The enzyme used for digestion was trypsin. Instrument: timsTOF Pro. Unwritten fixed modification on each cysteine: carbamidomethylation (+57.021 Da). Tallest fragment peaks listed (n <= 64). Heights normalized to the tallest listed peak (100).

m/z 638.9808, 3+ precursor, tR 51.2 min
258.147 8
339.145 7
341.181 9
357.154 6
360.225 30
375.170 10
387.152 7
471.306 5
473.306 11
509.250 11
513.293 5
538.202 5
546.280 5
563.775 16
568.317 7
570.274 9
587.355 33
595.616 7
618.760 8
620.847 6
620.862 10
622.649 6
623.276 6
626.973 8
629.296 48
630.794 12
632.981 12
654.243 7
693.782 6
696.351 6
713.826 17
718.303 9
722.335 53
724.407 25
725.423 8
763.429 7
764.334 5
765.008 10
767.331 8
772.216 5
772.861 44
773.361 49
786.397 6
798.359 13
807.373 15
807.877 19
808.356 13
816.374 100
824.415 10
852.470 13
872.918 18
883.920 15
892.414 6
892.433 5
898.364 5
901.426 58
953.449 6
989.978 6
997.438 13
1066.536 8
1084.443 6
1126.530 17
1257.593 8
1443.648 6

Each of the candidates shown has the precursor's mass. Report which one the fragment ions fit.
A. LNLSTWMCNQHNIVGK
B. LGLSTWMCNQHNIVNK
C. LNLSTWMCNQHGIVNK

Choice B, LGLSTWMCNQHNIVNK. How many b and y ions does each candidate match? 1 for A, 15 for B and 3 for C.

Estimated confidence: 99%
Peak assignments:
ion	m/z
y(3) +VNK	360.225
y(4) +I	473.306
y(5) +N	587.355
y(6) +H	724.407
y(7) +Q	852.470
y(9) +CN	1126.530
y(9)++	563.775
y(10) +M	1257.593
y(10)++	629.296
y(11) +W	1443.648
y(11)++	722.335
y(12)++ +T	772.861
y(13)++ +S	816.374
y(14)++ +L	872.918
y(15)++ +G	901.426
y(11)-NH3++	713.826
y(13)-H2O++	807.373
y(15)-H2O++	892.414
parent-H2O+++	632.981
int GLS	258.147
y(12)++ M+1	773.361
y(13)-H2O++ M+1	807.877